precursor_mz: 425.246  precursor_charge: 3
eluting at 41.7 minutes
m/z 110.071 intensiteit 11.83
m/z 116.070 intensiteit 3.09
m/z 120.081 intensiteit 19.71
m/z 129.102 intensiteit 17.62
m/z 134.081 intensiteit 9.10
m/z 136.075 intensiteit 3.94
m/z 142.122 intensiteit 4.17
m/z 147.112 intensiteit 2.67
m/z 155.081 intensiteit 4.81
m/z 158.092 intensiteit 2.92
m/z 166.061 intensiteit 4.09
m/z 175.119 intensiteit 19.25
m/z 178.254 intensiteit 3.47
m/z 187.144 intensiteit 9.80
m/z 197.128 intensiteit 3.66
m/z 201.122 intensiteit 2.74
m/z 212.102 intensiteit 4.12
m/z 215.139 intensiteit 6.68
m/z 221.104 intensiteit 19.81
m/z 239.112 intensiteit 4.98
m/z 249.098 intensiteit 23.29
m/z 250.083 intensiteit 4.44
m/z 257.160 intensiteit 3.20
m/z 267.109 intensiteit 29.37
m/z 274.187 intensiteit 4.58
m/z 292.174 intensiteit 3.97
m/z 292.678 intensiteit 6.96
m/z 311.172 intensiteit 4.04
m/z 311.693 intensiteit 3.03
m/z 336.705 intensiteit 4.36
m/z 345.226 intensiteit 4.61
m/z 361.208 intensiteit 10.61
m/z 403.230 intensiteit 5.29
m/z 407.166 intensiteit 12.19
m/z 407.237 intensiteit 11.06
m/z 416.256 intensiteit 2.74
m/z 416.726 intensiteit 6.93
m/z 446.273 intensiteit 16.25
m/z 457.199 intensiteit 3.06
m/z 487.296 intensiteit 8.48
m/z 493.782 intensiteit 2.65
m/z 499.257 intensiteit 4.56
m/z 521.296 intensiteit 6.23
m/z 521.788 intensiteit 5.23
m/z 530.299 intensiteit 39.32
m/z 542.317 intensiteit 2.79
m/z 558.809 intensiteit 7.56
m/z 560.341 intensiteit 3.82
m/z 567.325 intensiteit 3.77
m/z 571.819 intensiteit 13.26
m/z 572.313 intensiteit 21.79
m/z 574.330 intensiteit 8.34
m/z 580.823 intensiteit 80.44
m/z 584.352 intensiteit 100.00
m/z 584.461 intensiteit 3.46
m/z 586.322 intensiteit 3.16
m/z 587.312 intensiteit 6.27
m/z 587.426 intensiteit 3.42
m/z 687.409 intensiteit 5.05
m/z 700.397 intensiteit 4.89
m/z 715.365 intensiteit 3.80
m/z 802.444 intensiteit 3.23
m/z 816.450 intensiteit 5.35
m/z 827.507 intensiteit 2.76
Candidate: ITSREIQTAVR (0.99)
Mods: none | Elemental formula: C53H96N18O18 | Bonds covered: 9 of 10 | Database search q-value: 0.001
Assigned peaks: {"y1": 175.119, "y2": 274.187, "y3": 345.226, "y4": 446.273, "y5": 574.330, "y6": 687.409, "y7": 816.450, "y9++": 530.299, "y10++": 580.823, "b2": 215.139, "b5": 587.312, "b6": 700.397, "y1-NH3": 158.092, "y2-NH3": 257.160, "y9-H2O++": 521.296, "y9-NH3++": 521.788, "y10-H2O++": 571.819, "y10-NH3++": 572.313, "b2-H2O": 197.128, "a2": 187.144}

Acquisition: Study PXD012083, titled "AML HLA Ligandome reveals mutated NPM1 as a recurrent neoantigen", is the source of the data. organism=Homo sapiens. Conditions of this sample: clinical group: acute myeloid leukemia; extract: HLA-bound peptides (immunoprecipitation). There was no protease digestion in this experiment. Fragmentation was carried out by HCD.